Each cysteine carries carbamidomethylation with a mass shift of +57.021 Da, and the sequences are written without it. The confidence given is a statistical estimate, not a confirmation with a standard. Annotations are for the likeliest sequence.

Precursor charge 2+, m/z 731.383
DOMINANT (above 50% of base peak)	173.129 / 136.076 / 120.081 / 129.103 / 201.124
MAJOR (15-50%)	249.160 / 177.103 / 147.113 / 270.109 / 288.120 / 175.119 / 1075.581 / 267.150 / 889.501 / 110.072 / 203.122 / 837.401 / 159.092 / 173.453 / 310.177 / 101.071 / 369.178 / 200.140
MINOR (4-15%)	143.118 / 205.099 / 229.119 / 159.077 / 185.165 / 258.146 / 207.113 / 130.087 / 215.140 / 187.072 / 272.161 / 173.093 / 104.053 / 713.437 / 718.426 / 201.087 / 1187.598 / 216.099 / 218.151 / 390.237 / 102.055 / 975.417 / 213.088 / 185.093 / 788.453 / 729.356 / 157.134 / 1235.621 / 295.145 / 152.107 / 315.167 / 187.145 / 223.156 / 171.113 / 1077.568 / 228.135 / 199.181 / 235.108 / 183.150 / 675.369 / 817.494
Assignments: 102.055 = immonium E | 129.103 = y1-H2O+ | 130.087 = y1-NH3+ | 147.113 = y1+ | 159.077 = a2+ | 159.092 = immonium W | 187.072 = b2+ | 200.140 = y2-H2O+ | 201.124 = y2-NH3+ | 218.151 = y2+ | 270.109 = b3-H2O+ | 272.161 = y3-NH3+ | 288.120 = b3+ | 369.178 = b4-H2O+ | 390.237 = y4+ | 675.369 = y7+ | 788.453 = y8+ | 889.501 = y9+ | 1075.581 = y10+
Likeliest peptide: GETVWTLDAVTAAK, probability 99%
PTMs: none
Chemical formula: C65H104N16O22
Monoisotopic mass: 1460.7511 Da
Matched intensity: 32%
Bonds covered: 9 of 13
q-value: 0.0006

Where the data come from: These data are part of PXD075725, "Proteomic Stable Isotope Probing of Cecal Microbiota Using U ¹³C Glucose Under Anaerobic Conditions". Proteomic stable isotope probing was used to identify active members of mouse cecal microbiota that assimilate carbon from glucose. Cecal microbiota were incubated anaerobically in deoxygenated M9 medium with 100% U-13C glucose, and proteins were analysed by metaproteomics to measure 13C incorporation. Recorded for this sample: organism: mouse cecal microbiota; treatment: 100% U-13C glucose labelling; medium: deoxygenated M9 medium with 0.3 g/L sodium thioglycolate; setting: anaerobic incubation. Enzyme used for proteolysis: trypsin. Spectra were recorded on Orbitrap Fusion Lumos using HCD fragmentation.